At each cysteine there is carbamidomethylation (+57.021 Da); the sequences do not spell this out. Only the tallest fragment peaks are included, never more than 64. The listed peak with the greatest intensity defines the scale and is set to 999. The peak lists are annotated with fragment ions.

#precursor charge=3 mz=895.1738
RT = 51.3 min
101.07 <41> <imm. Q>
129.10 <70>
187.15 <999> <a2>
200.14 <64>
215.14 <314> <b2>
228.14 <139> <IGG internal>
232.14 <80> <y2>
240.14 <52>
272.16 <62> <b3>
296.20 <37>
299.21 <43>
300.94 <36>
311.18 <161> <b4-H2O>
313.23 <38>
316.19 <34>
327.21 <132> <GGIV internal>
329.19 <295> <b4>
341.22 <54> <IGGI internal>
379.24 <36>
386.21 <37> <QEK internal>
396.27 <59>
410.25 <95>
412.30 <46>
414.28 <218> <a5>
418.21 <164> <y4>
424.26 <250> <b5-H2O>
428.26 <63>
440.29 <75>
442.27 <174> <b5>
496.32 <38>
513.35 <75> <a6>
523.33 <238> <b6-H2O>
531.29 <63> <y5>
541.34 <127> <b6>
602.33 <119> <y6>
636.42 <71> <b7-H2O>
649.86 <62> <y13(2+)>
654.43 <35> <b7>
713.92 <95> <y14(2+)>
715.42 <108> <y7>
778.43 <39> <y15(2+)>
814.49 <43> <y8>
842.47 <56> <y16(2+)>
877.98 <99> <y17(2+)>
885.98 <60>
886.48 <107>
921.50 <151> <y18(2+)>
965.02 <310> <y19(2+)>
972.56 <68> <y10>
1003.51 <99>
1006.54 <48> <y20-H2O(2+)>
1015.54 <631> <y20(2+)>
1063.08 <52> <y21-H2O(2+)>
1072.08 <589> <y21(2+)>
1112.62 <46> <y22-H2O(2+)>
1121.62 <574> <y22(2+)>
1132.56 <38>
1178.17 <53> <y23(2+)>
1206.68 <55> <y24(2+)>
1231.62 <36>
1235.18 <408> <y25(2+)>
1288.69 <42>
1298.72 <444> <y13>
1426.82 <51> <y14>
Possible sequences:
- TIGGIVLTSSAQEKPQTGTVIAIGEGR (99%)
Mods: none | Formula: C115H199N33O40 | Calculated monoisotopic mass: 2682.4552 Da | Precursor mass error: +16.5 ppm | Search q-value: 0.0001 | Source protein: Co-chaperonin GroES (groES, A0AAW9JQ77) | Residues: 20-46 | Organism: Carnobacterium maltaromaticum

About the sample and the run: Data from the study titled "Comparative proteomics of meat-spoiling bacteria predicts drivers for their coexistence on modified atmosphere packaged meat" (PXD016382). Recorded for this sample: material: bacterial cells; medium: meat simulation medium; time: exponential growth phase. Proteolysis was carried out with trypsin. Acquisition: HCD on Q Exactive HF-X.